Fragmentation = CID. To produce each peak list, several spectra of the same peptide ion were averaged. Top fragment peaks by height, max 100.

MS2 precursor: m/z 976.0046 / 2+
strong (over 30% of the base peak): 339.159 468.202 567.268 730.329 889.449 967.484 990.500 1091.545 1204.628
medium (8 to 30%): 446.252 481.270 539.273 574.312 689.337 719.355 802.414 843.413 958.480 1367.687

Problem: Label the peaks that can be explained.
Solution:
ion	m/z
y4	446.25
y5	574.31
y6	689.34
y7	802.41
y8	889.45
y9	990.50
y10	1091.55
y11	1204.63
y12	1367.69
b3-NH3	339.16
b4-NH3	468.20
b5-NH3	567.27
b6-NH3	730.33
b7-NH3	843.41
parent-NH3++	967.48

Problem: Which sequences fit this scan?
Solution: QVQEVYLTTSLDQEGIK
Conf.: firm, 99%